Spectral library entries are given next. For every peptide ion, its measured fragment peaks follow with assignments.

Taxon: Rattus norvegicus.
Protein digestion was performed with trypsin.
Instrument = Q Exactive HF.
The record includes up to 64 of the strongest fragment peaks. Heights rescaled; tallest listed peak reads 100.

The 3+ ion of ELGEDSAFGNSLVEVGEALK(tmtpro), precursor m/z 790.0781
110.071:4
120.081:10 (imm. F)
136.076:3
157.097:4 (internal VG)
157.134:2
159.076:4 (internal SA)
183.113:5 (internal SL-H2O)
187.071:21 (internal GE)
197.128:3
201.087:3 (internal EA)
201.123:8 (internal SL)
211.108:4 (internal VE-H2O)
215.139:8 (a2)
225.123:4 (b2-H2O)
229.118:10 (internal VE)
230.170:6
243.134:3 (b2)
258.107:10 (internal GEA)
286.140:7 (internal EVG)
302.098:5 (internal GED)
305.214:6 (intact tag)
323.225:2
357.177:3 (internal VGEA)
388.289:5
411.187:3 (b4-H2O)
415.182:4 (internal LGED)
450.317:3
451.320:100 (y1)
526.215:6 (b5-H2O)
564.404:71 (y2)
595.237:3
600.297:2
613.246:4 (b6-H2O)
635.441:37 (y3)
665.397:5
666.273:9
684.284:4 (b7-H2O)
702.295:6 (b7)
746.473:2 (y4-H2O)
747.369:2
764.484:14 (y4)
803.494:3 (y5-H2O)
821.505:54 (y5)
831.352:6 (b8-H2O)
849.362:9 (b8)
906.384:3 (b9)
920.573:9 (y6)
1002.408:2 (b10-H2O)
1020.425:5 (b10)
1031.604:3 (y7-H2O)
1049.617:8 (y7)
1071.438:8
1089.447:32 (b11-H2O)
1107.460:22 (b11)
1148.688:3 (y8)
1175.525:3
1184.522:3
1185.513:3
1202.527:18 (b12-H2O)
1220.543:14 (b12)
1301.592:5 (b13-H2O)
1319.610:7 (b13)
1430.638:4 (b14-H2O)
1448.656:6 (b14)
Conf.: 0.99

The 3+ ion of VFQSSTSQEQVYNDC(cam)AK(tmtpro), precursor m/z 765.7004
120.081:27 (imm. F)
136.076:72 (imm. Y)
198.087:5 (internal QS-H2O)
200.139:4
216.098:12 (internal QS)
219.149:27 (a2)
230.077:6 (internal ND)
230.170:11
233.092:4
235.144:6
240.098:10 (internal QE-H2O)
241.082:4
247.144:13 (b2)
258.109:16 (internal QE)
276.134:15 (internal FQ)
278.114:11 (internal YN)
305.215:10 (intact tag)
323.225:5
339.166:5 (internal EQV-H2O)
345.140:7 (internal SQE)
357.177:5 (internal EQV)
363.167:4 (internal FQS)
368.157:5 (internal QEQ-H2O)
369.139:8
375.203:13 (b3)
376.114:4
386.167:8 (internal QEQ)
388.288:9
393.141:16 (internal YND)
451.320:100 (y1)
456.171:6
462.235:7 (b4)
473.200:7 (internal SQEQ)
522.357:89 (y2)
531.257:4 (b5-H2O)
572.267:5
620.253:5
632.305:7 (b6-H2O)
682.387:64 (y3)
701.325:7
719.337:5 (b7-H2O)
731.287:6
748.311:10
779.402:5 (y4-H2O)
797.414:53 (y4)
807.399:4
847.384:10
865.404:8 (b8)
894.433:13 (y5-NH3)
911.458:48 (y5)
922.428:7
976.434:7 (b9-H2O)
994.449:14 (b9)
1057.495:17 (y6-NH3)
1074.521:41 (y6)
1085.488:8
1104.492:5 (b10-H2O)
1122.507:10 (b10)
1173.591:8 (y7)
1466.838:6
1530.849:8
2135.279:18
2140.296:34
2296.415:36
Conf.: 0.99